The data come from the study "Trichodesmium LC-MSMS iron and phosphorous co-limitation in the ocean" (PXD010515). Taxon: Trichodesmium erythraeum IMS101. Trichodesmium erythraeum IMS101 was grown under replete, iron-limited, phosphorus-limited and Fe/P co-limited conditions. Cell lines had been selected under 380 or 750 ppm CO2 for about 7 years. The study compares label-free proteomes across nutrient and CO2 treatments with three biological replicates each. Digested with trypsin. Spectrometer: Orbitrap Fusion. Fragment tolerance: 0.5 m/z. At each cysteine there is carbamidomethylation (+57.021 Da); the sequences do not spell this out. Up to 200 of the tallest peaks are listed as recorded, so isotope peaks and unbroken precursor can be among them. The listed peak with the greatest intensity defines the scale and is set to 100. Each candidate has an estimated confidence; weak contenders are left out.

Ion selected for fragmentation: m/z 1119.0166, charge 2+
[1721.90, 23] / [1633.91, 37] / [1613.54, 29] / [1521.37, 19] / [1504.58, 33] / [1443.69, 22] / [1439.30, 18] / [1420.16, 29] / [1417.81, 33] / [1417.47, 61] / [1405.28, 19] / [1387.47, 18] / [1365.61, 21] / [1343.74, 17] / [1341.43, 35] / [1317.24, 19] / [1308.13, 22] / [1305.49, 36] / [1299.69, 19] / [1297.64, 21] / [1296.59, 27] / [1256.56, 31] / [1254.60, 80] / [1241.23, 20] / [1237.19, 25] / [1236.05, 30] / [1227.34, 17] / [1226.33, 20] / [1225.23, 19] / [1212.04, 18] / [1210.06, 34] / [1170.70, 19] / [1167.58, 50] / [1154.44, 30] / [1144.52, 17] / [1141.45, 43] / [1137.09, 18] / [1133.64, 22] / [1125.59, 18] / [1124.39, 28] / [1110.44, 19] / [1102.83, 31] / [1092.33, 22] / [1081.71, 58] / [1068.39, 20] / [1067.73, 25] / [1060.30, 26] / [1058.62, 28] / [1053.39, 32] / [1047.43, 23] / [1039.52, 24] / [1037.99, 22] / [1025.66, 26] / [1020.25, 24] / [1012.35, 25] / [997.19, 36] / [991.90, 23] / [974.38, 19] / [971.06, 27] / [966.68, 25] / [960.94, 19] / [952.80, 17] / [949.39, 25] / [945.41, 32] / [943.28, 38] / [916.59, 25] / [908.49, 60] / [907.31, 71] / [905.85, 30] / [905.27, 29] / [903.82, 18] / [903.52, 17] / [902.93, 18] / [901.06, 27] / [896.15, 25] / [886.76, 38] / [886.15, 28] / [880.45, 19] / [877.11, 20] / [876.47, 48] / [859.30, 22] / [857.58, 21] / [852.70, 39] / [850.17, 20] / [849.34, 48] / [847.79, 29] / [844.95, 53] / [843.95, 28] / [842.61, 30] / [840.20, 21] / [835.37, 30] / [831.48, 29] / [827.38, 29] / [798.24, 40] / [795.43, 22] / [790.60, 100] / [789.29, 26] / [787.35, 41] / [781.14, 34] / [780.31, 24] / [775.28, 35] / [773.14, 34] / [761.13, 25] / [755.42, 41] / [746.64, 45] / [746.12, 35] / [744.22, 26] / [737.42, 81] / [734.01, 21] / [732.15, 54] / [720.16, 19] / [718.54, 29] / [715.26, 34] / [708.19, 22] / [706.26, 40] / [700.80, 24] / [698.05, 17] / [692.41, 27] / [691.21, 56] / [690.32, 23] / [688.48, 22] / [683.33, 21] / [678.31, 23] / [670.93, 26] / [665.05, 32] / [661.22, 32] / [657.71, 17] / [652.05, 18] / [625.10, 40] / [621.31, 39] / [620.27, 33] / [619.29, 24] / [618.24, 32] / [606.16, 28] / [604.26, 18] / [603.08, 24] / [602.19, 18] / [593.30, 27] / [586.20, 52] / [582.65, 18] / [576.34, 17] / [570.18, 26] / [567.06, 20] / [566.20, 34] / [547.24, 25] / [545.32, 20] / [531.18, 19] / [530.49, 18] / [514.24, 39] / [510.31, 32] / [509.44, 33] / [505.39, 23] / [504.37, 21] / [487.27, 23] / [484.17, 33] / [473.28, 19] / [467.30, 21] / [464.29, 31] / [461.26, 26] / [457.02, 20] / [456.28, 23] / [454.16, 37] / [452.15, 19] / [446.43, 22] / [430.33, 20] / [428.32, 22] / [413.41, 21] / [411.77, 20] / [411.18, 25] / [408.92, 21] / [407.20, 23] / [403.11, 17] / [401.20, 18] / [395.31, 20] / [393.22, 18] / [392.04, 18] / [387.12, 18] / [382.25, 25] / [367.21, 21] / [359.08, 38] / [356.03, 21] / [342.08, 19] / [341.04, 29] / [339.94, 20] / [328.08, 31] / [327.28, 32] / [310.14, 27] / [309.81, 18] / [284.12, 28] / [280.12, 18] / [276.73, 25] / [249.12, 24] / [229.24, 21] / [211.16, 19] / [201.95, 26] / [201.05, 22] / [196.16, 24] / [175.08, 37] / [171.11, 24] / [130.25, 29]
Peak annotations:
  175.08 y1
  795.43 y6
  1167.58 y10
  1254.60 y11
  1417.47 y12
  1504.58 y13
  1633.91 y14
  392.04 b3
  505.39 b4
  487.27 b4-H2O
  586.20 b5-H2O
  715.26 b6-H2O
  576.34 a5
Candidate peptides:
1. FDELVESYSGSDLTEYNLR (prob. 0.90)
Modifications: none
Elemental formula: C98H145N23O37
Theoretical neutral mass: 2236.0172 Da
Precursor error: +0.7 ppm
Backbone bonds with an ion: 9 of 18
From protein: NAD(P)H-quinone oxidoreductase subunit M (ndhM, Q110L9)
Order not fixed by the main ion series: F1-E3, G10-L13, T14-L18